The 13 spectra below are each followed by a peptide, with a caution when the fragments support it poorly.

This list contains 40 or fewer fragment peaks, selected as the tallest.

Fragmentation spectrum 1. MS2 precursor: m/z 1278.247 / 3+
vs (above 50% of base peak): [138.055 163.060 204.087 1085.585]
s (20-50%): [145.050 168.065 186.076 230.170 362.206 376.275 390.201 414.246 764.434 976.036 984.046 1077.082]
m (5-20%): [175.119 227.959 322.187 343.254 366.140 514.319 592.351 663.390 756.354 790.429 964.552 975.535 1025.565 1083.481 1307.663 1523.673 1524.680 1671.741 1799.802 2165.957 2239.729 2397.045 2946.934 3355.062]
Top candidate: [+229.1629]-IGNFEN[+1864.6342]VTVTATDK[+229.1629] picked at isotope +1 (0.90)
Modifications: a TMT 6/10/11-plex tag on the N-terminus, an N-glycan of composition HexNAc2Hex9 on N6 and a TMT 6/10/11-plex tag on K14; Chemical formula: C151[13C]8H261N21[15N]2O83
Marked peaks:
y(1): 376.275
y(3): 592.351
y(4): 663.390
y(5): 764.434
y(7): 964.552
b(1): 343.254
b(3): 514.319
b(5): 790.429
oxonium HexNAc fragment: 138.055
oxonium HexNAc-2H2O: 168.065
oxonium HexNAc-H2O: 186.076
oxonium HexNAc: 204.087
oxonium HexHexNAc: 366.140
Y0++: 984.046
Y1++: 1085.585
cleaved tag: 230.170

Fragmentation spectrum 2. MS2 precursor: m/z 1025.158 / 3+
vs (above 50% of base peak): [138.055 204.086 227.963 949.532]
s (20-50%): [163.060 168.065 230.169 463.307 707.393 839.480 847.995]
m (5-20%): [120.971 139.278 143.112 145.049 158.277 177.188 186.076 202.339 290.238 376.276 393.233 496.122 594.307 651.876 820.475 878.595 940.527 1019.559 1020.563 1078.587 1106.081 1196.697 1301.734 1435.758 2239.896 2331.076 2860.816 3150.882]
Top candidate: [+229.1629]-YSNLIAQN[+1378.4757]VSK[+229.1629] (0.90)
Modifications: a TMT 6/10/11-plex tag on the N-terminus, an N-glycan of composition HexNAc2Hex6 on N8 and a TMT 6/10/11-plex tag on K11; Chemical formula: C122[13C]8H215N19[15N]2O62
Marked peaks:
y(1): 376.276
y(2): 463.307
y(10)++: 651.876
b(1): 393.233
b(3): 594.307
b(4): 707.393
b(5): 820.475
oxonium HexNAc fragment: 138.055
oxonium HexNAc-2H2O: 168.065
oxonium HexNAc-H2O: 186.076
oxonium HexNAc: 204.086
Y0++: 847.995
Y1++: 949.532
cleaved tag: 230.169

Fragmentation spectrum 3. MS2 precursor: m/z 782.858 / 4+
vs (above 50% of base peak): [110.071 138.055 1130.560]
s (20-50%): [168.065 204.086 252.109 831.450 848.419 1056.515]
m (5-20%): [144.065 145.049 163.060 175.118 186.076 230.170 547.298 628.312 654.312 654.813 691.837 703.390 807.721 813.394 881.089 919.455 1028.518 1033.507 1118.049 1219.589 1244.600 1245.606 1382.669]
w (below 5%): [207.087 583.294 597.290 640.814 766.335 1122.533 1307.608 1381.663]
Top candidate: none found

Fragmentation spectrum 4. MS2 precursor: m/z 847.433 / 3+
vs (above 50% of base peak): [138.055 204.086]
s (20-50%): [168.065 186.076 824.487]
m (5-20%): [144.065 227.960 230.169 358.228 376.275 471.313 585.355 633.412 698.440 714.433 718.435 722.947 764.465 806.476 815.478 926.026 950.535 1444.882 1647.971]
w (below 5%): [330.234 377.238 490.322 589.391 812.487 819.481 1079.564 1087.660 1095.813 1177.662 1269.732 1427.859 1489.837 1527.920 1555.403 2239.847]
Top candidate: [+229.1629]-QLNIN[+1095.3966]GSLK[+229.1629] (0.90)
Modifications: a TMT 6/10/11-plex tag on the N-terminus, an N-glycan of composition HexNAc3Hex3 on N5 and a TMT 6/10/11-plex tag on K9; Chemical formula: C100[13C]8H184N18[15N]2O48
Marked peaks:
y(1): 376.275
y(4): 633.412
y(8): 1087.660
b(1): 358.228
b(2): 471.313
b(3): 585.355
b(4): 698.440
b(5): 812.487
a(1): 330.234
oxonium HexNAc fragment: 138.055
oxonium HexNAc fragment: 144.065
oxonium HexNAc-2H2O: 168.065
oxonium HexNAc-H2O: 186.076
oxonium HexNAc: 204.086
Y0++: 722.947
Y1++: 824.487
Y2++: 926.026
Y0: 1444.882
Y1: 1647.971
cleaved tag: 230.169

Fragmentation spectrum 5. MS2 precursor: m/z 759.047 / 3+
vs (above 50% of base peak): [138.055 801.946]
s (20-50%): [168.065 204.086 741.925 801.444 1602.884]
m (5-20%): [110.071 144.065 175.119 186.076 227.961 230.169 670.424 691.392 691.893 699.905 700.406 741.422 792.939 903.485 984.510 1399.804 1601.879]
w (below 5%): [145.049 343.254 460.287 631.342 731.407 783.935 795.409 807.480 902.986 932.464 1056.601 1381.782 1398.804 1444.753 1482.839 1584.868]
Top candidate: [+229.1629]-NFTHPIATLR plus an N-glycan near 876 Da; its composition is open (0.90)
Marked peaks:
y(1): 175.119
y(4): 460.287
y(6): 670.424
y(7): 807.480
oxonium HexNAc fragment: 138.055
oxonium HexNAc fragment: 144.065
oxonium HexNAc-2H2O: 168.065
oxonium HexNAc-H2O: 186.076
oxonium HexNAc: 204.086
Y0++: 699.905
Y1++: 801.444
Y2++: 902.986
Y0: 1398.804
Y1: 1601.879
immonium H: 110.071
cleaved tag: 230.169
Y0++ isotope: 700.406

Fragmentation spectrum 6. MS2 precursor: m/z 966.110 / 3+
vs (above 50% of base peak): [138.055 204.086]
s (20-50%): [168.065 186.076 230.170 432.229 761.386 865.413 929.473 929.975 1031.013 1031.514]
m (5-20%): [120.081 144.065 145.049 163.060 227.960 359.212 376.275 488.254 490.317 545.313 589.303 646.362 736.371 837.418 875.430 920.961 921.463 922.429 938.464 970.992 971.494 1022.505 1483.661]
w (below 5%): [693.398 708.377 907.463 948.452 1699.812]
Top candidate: [+229.1629]-SDITDNFSC[+57.0215]VNK[+229.1629] carrying about 1038 Da of N-glycan of unsettled composition (0.90)
Marked peaks:
y(1): 376.275
y(2): 490.317
b(2): 432.229
b(3): 545.313
b(4): 646.362
b(5): 761.386
b(6): 875.430
b(7): 1022.505
oxonium HexNAc fragment: 138.055
oxonium HexNAc fragment: 144.065
oxonium HexNAc-2H2O: 168.065
oxonium HexNAc-H2O: 186.076
oxonium HexNAc: 204.086
Y0++: 929.473
Y1++: 1031.013
immonium F: 120.081
cleaved tag: 230.170
Y0++ isotope: 929.975
Y1++ isotope: 1031.514

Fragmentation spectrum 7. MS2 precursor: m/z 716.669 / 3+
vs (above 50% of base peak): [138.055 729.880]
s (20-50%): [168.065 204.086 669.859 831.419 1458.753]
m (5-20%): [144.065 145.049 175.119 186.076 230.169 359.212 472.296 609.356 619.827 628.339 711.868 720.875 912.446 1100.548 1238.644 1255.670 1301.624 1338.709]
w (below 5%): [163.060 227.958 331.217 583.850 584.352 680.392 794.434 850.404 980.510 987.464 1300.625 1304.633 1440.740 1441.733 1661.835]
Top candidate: [+229.1629]-ELHAN[+892.3172]WTR (0.90)
Modifications: a TMT 6/10/11-plex tag on the N-terminus and an N-glycan of composition HexNAc2Hex3 on N5; Chemical formula: C87[13C]4H143N18[15N]O40
Marked peaks:
y(1): 175.119
b(1): 359.212
b(2): 472.296
b(3): 609.356
b(4): 680.392
b(5): 794.434
b(6): 980.510
a(1): 331.217
oxonium HexNAc fragment: 138.055
oxonium HexNAc fragment: 144.065
oxonium HexNAc-2H2O: 168.065
oxonium HexNAc-H2O: 186.076
oxonium HexNAc: 204.086
Y0++: 628.339
Y1++: 729.880
Y2++: 831.419
Y3++: 912.446
Y0: 1255.670
Y1: 1458.753
Y2: 1661.835
cleaved tag: 230.169

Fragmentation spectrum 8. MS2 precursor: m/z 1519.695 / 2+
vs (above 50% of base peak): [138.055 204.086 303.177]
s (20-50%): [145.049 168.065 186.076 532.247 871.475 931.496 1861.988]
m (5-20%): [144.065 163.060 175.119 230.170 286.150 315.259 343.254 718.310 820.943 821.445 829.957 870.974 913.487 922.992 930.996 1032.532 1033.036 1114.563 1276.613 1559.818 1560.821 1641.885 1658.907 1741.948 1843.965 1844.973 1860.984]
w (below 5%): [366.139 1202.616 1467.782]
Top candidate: [+229.1629]-IN[+1378.4757]GSLIIADNDQR picked at isotope +2 (0.90)
Modifications: a TMT 6/10/11-plex tag on the N-terminus and an N-glycan of composition HexNAc2Hex6 on N2; Chemical formula: C119[13C]4H207N22[15N]O64
Marked peaks:
y(1): 175.119
y(2): 303.177
y(4): 532.247
y(6): 718.310
b(1): 343.254
y(2)-NH3: 286.150
a(1): 315.259
oxonium HexNAc fragment: 138.055
oxonium HexNAc fragment: 144.065
oxonium HexNAc-2H2O: 168.065
oxonium HexNAc-H2O: 186.076
oxonium HexNAc: 204.086
oxonium HexHexNAc: 366.139
Y1++: 930.996
Y2++: 1032.532
Y1: 1860.984
cleaved tag: 230.170
Y1++ isotope: 931.496
Y2++ isotope: 1033.036
Y1 isotope: 1861.988

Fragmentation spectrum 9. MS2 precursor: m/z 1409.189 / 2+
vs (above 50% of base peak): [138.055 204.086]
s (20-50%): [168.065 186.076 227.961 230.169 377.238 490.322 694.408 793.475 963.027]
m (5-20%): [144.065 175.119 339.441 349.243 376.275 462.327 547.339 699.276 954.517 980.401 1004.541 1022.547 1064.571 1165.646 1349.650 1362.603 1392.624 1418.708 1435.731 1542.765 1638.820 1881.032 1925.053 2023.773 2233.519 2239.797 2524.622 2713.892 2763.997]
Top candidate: [+229.1629]-FLPN[+892.3172]TTNDVFGNK[+229.1629] (0.90)
Modifications: a TMT 6/10/11-plex tag on the N-terminus, an N-glycan of composition HexNAc2Hex3 on N4 and a TMT 6/10/11-plex tag on K13; Chemical formula: C116[13C]8H195N21[15N]2O50
Marked peaks:
y(1): 376.275
y(3): 547.339
y(4): 694.408
y(5): 793.475
y(7): 1022.547
b(1): 377.238
b(2): 490.322
b(11): 1435.731
y(7)-H2O: 1004.541
b(11)-NH3: 1418.708
a(1): 349.243
a(2): 462.327
oxonium HexNAc fragment: 138.055
oxonium HexNAc fragment: 144.065
oxonium HexNAc-2H2O: 168.065
oxonium HexNAc-H2O: 186.076
oxonium HexNAc: 204.086
Y0++: 963.027
Y1++: 1064.571
Y0: 1925.053
cleaved tag: 230.169

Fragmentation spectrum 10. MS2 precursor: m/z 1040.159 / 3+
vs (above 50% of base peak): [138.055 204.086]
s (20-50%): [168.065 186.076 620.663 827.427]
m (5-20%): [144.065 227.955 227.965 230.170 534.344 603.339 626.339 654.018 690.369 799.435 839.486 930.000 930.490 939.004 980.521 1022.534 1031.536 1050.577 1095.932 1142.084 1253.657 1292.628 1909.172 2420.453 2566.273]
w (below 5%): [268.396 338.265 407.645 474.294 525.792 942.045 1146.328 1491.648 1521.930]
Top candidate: [+229.1629]-IMESHPNGTFSAK[+229.1629] with an N-glycan of about 1241 Da, composition not settled (0.90)
Marked peaks:
y(3): 534.344
y(6): 839.486
y(8): 1050.577
y(8)++: 525.792
b(2): 474.294
b(3): 603.339
b(4): 690.369
b(5): 827.427
a(5): 799.435
oxonium HexNAc fragment: 138.055
oxonium HexNAc fragment: 144.065
oxonium HexNAc-2H2O: 168.065
oxonium HexNAc-H2O: 186.076
oxonium HexNAc: 204.086
Y0+++: 626.339
Y0++: 939.004
Y2++: 1142.084
cleaved tag: 230.170

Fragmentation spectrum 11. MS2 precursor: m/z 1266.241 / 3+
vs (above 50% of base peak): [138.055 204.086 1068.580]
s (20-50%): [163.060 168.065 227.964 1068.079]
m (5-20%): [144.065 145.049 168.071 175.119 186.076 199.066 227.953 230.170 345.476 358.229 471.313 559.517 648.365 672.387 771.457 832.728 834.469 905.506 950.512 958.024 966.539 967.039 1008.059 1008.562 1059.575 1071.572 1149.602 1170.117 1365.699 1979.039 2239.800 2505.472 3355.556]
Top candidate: [+229.1629]-QLSNVAAN[+1864.6342]ASVSVSSLR (0.90)
Modifications: a TMT 6/10/11-plex tag on the N-terminus and an N-glycan of composition HexNAc2Hex9 on N8; Chemical formula: C148[13C]4H259N26[15N]O83
Marked peaks:
y(1): 175.119
y(6): 648.365
y(8): 834.469
y(9): 905.506
b(1): 358.229
b(2): 471.313
b(4): 672.387
b(5): 771.457
oxonium HexNAc fragment: 138.055
oxonium HexNAc fragment: 144.065
oxonium HexNAc-2H2O: 168.065
oxonium HexNAc-H2O: 186.076
oxonium HexNAc: 204.086
Y0++: 966.539
Y1++: 1068.079
cleaved tag: 230.170
Y0++ isotope: 967.039

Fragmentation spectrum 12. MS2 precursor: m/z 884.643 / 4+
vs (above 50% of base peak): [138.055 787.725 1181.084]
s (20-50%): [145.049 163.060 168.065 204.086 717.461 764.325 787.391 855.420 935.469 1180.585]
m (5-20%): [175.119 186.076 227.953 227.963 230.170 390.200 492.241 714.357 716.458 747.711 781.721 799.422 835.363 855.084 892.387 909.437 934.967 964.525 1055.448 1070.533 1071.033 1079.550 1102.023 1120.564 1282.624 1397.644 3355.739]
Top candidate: [+229.1629]-C[+57.0215]VC[+57.0215]DAGYLLDK[+229.1629]DN[+1378.4757]R (0.90)
Modifications: a TMT 6/10/11-plex tag on the N-terminus, carbamidomethylation on C1, carbamidomethylation on C3, a TMT 6/10/11-plex tag on K11 and an N-glycan of composition HexNAc2Hex6 on N13; Chemical formula: C137[13C]8H237N25[15N]2O69S2
Marked peaks:
y(1): 175.119
b(1): 390.200
b(4): 764.325
b(5): 835.363
b(6): 892.387
b(7): 1055.448
b(12)++: 934.967
oxonium HexNAc fragment: 138.055
oxonium HexNAc-2H2O: 168.065
oxonium HexNAc-H2O: 186.076
oxonium HexNAc: 204.086
Y1+++: 787.391
Y2+++: 855.084
Y1++: 1180.585
cleaved tag: 230.170
Y1+++ isotope: 787.725
Y2+++ isotope: 855.420
b(12)++ isotope: 935.469
Y1++ isotope: 1181.084

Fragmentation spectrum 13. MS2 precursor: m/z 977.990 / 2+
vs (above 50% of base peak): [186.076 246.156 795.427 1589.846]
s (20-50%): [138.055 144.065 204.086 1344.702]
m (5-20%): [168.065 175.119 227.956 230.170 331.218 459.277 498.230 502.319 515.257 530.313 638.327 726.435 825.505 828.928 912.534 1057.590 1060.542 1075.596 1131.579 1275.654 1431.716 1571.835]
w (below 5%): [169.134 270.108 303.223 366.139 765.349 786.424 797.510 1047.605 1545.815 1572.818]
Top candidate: [+229.1629]-TQAPVVSYPGDAR plus O-linked sugar of composition HexNAc1Hex1 (+365.132 Da), site not determined (0.90)
Marked peaks:
y(1): 175.119
y(2): 246.156
y(5): 515.257
y(7): 765.349
y(10): 1060.542
y(11): 1131.579
b(1): 331.218
b(2): 459.277
b(3): 530.313
b(5): 726.435
b(6): 825.505
b(7): 912.534
b(8): 1075.596
b(11): 1344.702
y(5)-NH3: 498.230
b(8)-H2O: 1057.590
a(1): 303.223
a(3): 502.319
a(6): 797.510
a(8): 1047.605
oxonium HexNAc fragment: 138.055
oxonium HexNAc fragment: 144.065
oxonium HexNAc-2H2O: 168.065
oxonium HexNAc-H2O: 186.076
oxonium HexNAc: 204.086
oxonium HexHexNAc: 366.139
Y0++: 795.427
Y0: 1589.846
int(PGD): 270.108
cleaved tag: 230.170

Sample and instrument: The sample under study is from Drosophila melanogaster. Experimental condition: material: embryos; time: 18-24 h after egg laying; extract: anti-HA immunoprecipitation; mixed conditions: BRWD3-HA IP and Oregon-R control IP, 3 replicates each. Proteins were digested with trypsin. Spectra from Orbitrap Fusion, fragmentation method HCD.